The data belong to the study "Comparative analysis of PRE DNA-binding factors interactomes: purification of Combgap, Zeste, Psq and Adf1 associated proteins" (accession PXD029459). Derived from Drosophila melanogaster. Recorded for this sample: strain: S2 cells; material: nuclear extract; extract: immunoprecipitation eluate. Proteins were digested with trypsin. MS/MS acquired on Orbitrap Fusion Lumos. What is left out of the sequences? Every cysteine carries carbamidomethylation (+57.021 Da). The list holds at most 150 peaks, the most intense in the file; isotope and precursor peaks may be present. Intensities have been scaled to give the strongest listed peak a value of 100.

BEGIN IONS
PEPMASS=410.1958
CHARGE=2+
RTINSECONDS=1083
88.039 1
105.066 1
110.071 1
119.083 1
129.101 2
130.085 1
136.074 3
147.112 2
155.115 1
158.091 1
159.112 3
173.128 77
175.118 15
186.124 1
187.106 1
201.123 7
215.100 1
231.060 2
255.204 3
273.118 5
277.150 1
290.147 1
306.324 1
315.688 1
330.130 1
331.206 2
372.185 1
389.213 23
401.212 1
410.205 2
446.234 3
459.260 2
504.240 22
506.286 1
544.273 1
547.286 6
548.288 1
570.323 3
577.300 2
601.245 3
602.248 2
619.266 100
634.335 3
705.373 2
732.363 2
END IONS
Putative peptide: SIDDVDR (99%)
Mods: none
Error: +0.0 ppm
Intensity explained: 82%
Cleavages seen: 5 of 6
Annotated peaks: 88.039 [imm D], 158.091 [y1-17], 173.128 [a2], 175.118 [y1], 187.106 [int. DV-28], 201.123 [b2], 215.100 [int. DV], 231.060 [int. DD], 273.118 [y2-17], 290.147 [y2], 330.130 [int. DDV], 372.185 [y3-17], 389.213 [y3], 504.240 [y4], 619.266 [y5]